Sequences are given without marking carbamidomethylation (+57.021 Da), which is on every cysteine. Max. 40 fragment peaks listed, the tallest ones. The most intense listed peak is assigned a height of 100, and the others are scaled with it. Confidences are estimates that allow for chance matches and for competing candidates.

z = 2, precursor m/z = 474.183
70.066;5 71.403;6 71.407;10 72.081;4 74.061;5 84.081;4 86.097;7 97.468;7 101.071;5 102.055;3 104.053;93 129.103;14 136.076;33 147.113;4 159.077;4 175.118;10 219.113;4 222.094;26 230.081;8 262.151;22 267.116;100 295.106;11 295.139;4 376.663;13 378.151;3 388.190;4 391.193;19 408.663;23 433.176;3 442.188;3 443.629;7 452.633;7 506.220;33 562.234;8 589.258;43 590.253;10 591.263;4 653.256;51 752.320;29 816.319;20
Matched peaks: immonium E (102.055) | immonium M (104.053) | immonium Y (136.076) | y1 (175.118) | y2 (262.151) | a2 (267.116) | y6-64(2+) (376.663) | b3-64 (378.151) | y3 (391.193) | y6(2+) (408.663) | precursor-64(2+) (442.188) | y4 (506.220) | y5-64 (589.258) | y5-64 13C (590.253) | y5-64 13C2 (591.263) | y5 (653.256) | y6-64 (752.320) | y6 (816.319)
Interpretation: MYM(+15.99)DESR 99%
Mods: oxidation on M3 | Elemental formula: C37H58N10O15S2 | Explained intensity: 76% | Backbone bonds with an ion: 6 of 6 | Neutral mass: 946.351 Da

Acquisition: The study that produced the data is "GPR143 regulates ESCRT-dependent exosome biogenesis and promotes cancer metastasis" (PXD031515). The sample was obtained from Homo sapiens. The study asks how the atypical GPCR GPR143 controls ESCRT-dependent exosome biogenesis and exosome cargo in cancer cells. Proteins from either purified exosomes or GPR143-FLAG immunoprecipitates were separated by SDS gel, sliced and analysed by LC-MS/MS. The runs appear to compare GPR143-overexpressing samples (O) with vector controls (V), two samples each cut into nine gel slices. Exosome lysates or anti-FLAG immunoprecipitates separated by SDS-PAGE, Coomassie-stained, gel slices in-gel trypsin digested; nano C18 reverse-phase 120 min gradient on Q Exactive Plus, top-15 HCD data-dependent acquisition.